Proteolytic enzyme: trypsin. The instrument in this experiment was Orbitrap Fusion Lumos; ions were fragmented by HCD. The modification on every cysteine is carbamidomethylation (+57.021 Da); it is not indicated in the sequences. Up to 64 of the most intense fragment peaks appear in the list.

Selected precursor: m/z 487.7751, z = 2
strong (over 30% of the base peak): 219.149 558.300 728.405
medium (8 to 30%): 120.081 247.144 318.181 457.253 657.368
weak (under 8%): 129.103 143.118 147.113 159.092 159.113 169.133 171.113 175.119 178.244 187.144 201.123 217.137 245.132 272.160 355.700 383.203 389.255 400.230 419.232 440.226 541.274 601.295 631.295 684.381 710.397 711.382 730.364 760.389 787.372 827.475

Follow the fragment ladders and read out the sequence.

Charge 2+ and m/z 487.7751 put the neutral mass of the precursor at 973.536 Da.

Reading the y ions from the C-terminus, with water plus a proton (19.018) as the start:
y1 175.119: +156.101 = R
y3 400.230: +225.111 = a gap that may be P + Q (this step gives no order)
y4 457.253: +57.023 = G
y5 558.300: +101.047 = T
y6 657.368: +99.068 = V
y7 728.405: +71.037 = A
y8 827.475: +99.070 = V
MH+ - last y ion: 147.07 = F

b ladder (N-terminus first), start = proton (1.007):
b2 247.144: +246.137 = a gap that may be F + V (this step gives no order)
b3 318.181: +71.037 = A

Partial sequence: FVAVTG<gap 225.111>R.

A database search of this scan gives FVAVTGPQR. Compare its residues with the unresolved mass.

- PQ: calculated 225.111, observed 225.111
Whole peptide: calculated 973.535 Da, measured 973.536.

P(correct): 99%
Fragment ions: 728.405 is y7, 219.149 is a2, 558.300 is y5, 247.144 is b2, 120.081 is imm. F, 657.368 is y6, 318.181 is b3, 457.253 is y4, 827.475 is y8, 143.118 is internal-VA-CO, 175.119 is y1, 400.230 is y3, 383.203 is y3-NH3, 541.274 is y5-NH3, 171.113 is internal-VA, 440.226 is y4-NH3, 711.382 is y7-NH3, 710.397 is y7-H2O, 355.700 is y7-H2O++, 272.160 is internal-AVT, 201.123 is internal-VT